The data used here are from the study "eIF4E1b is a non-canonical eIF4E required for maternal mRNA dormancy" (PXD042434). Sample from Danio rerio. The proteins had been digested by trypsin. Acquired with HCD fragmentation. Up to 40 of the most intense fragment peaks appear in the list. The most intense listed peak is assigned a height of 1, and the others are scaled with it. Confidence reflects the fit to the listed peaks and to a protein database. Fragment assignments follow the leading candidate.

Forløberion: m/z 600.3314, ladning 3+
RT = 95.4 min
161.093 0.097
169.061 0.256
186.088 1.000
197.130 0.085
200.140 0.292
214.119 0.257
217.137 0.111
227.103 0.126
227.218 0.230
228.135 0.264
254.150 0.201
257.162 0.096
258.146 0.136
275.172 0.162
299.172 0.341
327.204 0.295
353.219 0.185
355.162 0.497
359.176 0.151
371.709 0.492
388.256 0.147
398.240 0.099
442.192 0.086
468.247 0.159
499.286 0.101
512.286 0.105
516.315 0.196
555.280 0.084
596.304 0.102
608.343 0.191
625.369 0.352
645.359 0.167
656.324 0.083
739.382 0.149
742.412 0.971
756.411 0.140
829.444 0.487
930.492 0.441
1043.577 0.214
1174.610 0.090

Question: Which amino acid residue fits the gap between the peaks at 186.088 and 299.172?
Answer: The gap amounts to 113.084; the matching residue is leucine or isoleucine (L/I) at residue mass 113.084.

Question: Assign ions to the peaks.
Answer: 275.17: y2 +QK | 388.26: y3 +I | 516.32: y4 +Q | 645.36: y5 +E | 742.41: y6 +P | 371.71: y6++ | 829.44: y7 +S | 930.49: y8 +T | 1043.58: y9 +L | 1174.61: y10 +M | 186.09: b2 +AN | 299.17: b3 +I | 398.24: b4 +V | 512.29: b5 +N | 625.37: b6 +L | 756.41: b7 +M | 257.16: y2-H2O | 258.15: y2-NH3 | 499.29: y4-NH3 | 169.06: b2-NH3 | 608.34: b6-NH3 | 739.38: b7-NH3 | 200.14: int(NI-CO) | 214.12: int(VN) | 227.10: int(PE) | 228.14: int(NI) | 327.20: int(NIV) | 355.16: int(PEQ) | 359.18: int(NLM) | 442.19: int(SPEQ) | 468.25: int(PEQI) | 596.30: int(PEQIQ)

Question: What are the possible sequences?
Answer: ANIVNLMLTSPEQIQK
Probability correct: 0.99
Other candidates: -

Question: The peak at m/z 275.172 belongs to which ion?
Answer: The ion at m/z 275.172 is y2, corresponding to the last 2 residues (QK), charge 1+.